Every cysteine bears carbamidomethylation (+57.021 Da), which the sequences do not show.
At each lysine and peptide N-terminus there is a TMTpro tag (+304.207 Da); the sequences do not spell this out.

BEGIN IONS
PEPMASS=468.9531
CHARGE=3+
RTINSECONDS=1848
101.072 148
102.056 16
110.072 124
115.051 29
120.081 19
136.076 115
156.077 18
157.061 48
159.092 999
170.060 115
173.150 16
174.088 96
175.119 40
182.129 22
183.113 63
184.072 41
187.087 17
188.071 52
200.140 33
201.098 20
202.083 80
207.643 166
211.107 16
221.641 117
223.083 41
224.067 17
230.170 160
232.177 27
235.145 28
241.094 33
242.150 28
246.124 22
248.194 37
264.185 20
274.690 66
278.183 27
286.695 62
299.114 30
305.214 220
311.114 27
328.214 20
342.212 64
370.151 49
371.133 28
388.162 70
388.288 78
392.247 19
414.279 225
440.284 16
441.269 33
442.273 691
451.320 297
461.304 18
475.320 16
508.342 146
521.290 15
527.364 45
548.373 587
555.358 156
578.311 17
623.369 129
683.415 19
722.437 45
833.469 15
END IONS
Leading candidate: HIQVDGK, 95%
PTMs: only the fixed ones
Precursor error: -0.5 ppm
Explained intensity: 41%
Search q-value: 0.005
What each peak is:
m/z 101.072: Q immonium
m/z 110.072: H immonium
m/z 221.641: b1++
m/z 278.183: b2++
m/z 305.214: tag ion
m/z 342.212: b3++
m/z 414.279: a1+
m/z 442.273: b1+
m/z 451.320: y1+
m/z 508.342: y2+
m/z 527.364: a2+
m/z 555.358: b2+
m/z 623.369: y3+
m/z 683.415: b3+
m/z 722.437: y4+
m/z 833.469: y5-NH3+

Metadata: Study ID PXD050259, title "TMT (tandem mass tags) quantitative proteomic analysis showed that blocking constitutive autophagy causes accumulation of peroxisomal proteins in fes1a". The material is from Arabidopsis thaliana. Experimental condition: material: seedlings; medium: MS solid medium. Digest: trypsin. Instrument used: Q Exactive HF. Fragmentation used: HCD.